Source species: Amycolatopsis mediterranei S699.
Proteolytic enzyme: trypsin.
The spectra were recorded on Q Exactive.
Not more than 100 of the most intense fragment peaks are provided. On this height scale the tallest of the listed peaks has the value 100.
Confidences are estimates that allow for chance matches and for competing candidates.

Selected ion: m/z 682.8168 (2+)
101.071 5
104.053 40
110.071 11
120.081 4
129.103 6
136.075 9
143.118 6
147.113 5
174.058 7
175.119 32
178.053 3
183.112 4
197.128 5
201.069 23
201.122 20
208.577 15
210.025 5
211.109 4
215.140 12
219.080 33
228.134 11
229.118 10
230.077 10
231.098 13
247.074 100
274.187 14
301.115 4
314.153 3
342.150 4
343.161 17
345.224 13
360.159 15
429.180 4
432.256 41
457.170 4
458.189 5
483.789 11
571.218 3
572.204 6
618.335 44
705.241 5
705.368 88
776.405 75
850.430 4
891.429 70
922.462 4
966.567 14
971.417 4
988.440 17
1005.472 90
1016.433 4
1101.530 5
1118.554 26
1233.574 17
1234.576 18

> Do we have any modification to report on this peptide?
No, nothing to report.

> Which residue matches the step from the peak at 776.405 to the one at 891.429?
The difference is 115.024, which corresponds to aspartate (D), residue mass 115.027.

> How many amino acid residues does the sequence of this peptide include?
12 residues long.

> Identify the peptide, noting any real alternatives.
MDLNDASWSAVR
Probability: 99%

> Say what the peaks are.
104.053 -> Imm-M; 175.119 -> y1; 201.122 -> int. DL-CO; 219.080 -> a2; 228.134 -> int. LN; 229.118 -> int. DL; 230.077 -> int. ND; 247.074 -> b2; 274.187 -> y2; 301.115 -> int. NDA; 342.150 -> b3-H2O; 343.161 -> int. DLN; 345.224 -> y3; 360.159 -> b3; 432.256 -> y4; 457.170 -> b4-NH3; 458.189 -> int. DLND; 571.218 -> b5-H2O; 572.204 -> b5-NH3; 618.335 -> y5; 705.368 -> y6; 776.405 -> y7; 891.429 -> y8; 988.440 -> y9-NH3; 1005.472 -> y9; 1101.530 -> y10-NH3; 1118.554 -> y10; 1233.574 -> y11; 1234.576 -> y11+i

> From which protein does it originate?
Transcription termination/antitermination protein NusG (nusG, A0A9R0NR66), residues 164 to 175.

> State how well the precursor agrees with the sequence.
From the calculated m/z, 682.8168, an error of 0.0 ppm follows.

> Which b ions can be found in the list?
b2 and b3.